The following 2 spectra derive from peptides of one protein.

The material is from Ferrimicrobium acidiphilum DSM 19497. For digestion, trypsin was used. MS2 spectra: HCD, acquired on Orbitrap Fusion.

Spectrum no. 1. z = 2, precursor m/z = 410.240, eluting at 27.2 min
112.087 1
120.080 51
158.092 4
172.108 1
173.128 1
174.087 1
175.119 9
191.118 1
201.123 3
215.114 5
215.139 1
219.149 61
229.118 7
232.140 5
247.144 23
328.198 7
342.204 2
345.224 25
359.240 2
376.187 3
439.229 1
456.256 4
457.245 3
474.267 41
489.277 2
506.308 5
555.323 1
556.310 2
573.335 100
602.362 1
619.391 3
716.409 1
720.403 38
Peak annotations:
- y1+, 175.12
- y2+, 232.14
- y3+, 345.22
- y4+, 474.27
- y5+, 573.34
- y6+, 720.40
- b2+, 247.14
- y1-NH3+, 158.09
- y2-NH3+, 215.11
- y4-H2O+, 456.26
- y5-H2O+, 555.32
- y5-NH3+, 556.31
- b3-H2O+, 328.20
- b4-H2O+, 457.25
- a2+, 219.15
- internal-VE-CO, 201.12
- internal-VE, 229.12
- internal-VEL, 342.20
- internal-FVE, 376.19
- immonium R-NH3, 112.09
- immonium F, 120.08
ID: VFVELGR [0.99]

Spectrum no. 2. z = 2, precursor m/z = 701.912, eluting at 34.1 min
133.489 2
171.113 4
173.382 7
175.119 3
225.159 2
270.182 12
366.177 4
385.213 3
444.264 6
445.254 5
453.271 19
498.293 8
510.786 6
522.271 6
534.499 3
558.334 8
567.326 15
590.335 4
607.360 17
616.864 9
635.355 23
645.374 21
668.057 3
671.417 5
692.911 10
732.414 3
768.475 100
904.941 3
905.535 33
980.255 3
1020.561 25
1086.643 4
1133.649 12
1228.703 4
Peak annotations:
- y1+, 175.12
- y4+, 445.25
- y5+, 558.33
- y6+, 671.42
- y7+, 768.48
- y8+, 905.54
- y8++, 453.27
- y9+, 1020.56
- y9++, 510.79
- y10+, 1133.65
- y10++, 567.33
- y11++, 616.86
- y12++, 645.37
- b2+, 171.11
- b3+, 270.18
- b5+, 498.29
- b6+, 635.36
- b7+, 732.41
- b10+, 1086.64
- b12+, 1228.70
- a6+, 607.36
- precursor-H2O++, 692.91
- internal-LDH, 366.18
- internal-GVLD, 385.21
ID: IGVLDHPLLQAAR [0.99]

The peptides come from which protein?
6-aminohexanoate-cyclic-dimer hydrolase (nylA1, A0A0D8FVF4).

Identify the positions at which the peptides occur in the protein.
IGVLDHPLLQAAR (258-270), VFVELGR (344-350).

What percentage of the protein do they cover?
Of 482 residues, they cover 20 (4%).